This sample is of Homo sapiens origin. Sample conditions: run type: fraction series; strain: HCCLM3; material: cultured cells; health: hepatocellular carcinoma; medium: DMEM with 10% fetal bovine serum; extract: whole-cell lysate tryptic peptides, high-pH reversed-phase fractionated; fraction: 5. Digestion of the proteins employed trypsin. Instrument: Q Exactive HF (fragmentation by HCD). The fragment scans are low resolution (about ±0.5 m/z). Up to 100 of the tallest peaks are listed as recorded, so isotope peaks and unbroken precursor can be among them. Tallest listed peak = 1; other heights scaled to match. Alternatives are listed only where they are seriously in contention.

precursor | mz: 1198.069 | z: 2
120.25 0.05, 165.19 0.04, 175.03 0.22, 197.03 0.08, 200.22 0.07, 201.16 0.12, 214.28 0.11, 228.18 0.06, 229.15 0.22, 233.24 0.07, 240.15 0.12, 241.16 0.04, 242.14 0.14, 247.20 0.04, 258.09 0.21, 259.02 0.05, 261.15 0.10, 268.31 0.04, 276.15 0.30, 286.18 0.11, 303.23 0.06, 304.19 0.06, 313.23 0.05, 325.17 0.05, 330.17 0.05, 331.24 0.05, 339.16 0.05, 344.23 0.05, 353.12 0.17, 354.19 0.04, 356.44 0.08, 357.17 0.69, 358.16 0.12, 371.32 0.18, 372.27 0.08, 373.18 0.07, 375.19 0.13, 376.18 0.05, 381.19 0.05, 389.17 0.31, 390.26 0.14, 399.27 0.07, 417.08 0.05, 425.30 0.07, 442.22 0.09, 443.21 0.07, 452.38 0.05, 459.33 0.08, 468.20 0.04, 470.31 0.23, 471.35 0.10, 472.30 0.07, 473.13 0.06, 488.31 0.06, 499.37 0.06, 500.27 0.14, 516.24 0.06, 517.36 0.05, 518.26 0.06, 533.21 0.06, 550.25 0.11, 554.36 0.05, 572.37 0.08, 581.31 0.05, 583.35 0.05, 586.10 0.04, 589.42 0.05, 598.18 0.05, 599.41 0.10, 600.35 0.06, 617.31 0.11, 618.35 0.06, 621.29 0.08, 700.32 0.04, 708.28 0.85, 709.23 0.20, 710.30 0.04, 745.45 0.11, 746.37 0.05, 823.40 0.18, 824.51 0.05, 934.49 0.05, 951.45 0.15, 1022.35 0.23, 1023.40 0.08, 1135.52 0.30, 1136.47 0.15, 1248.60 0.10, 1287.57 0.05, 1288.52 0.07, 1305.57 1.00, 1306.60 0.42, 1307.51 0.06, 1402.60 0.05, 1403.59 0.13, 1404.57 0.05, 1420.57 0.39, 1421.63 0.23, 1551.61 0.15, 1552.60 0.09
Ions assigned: 175.03 y1 +R, 303.23 y2 +Q, 550.25 y4 +C[Carbamidomethyl]S, 621.29 y5 +A, 708.28 y6 +S, 823.40 y7 +D, 951.45 y8 +Q, 1022.35 y9 +A, 1135.52 y10 +L, 1248.60 y11 +I, 1305.57 y12 +G, 1420.57 y13 +N[Deamidated], 1551.61 y14 +M, 229.15 b2 +VE, 357.17 b3 +Q, 470.31 b4 +L, 617.31 b5 +F, 745.45 b6 +Q, 286.18 y2-NH3, 533.21 y4-NH3, 934.49 y8-NH3, 1287.57 y12-H2O, 1288.52 y12-NH3, 1402.60 y13-H2O, 1403.59 y13-NH3, 339.16 b3-H2O, 452.38 b4-H2O, 599.41 b5-H2O, 201.16 a2, 442.22 a4, 589.42 a5, 120.25 Imm-F, 358.16 b3 M+1, 709.23 y6 M+1, 746.37 b6 M+1, 824.51 y7 M+1, 1023.40 y9 M+1, 1136.47 y10 M+1, 1306.60 y12 M+1, 1404.57 y13-NH3 M+1, 1421.63 y13 M+1, 1552.60 y14 M+1
Likeliest peptide: VEQLFQVMN[Deamidated]GILAQDSAC[Carbamidomethyl]SQR
Estimated confidence: fairly high
Molecular formula: C100H163N29O35S2
Calculated monoisotopic mass: 2394.1308 Da
Backbone bonds with an ion: 18 of 20
Species: Homo sapiens
Neutral mass: 2394.123 Da
Residues whose order the peaks leave open: V1-E2, C18-S19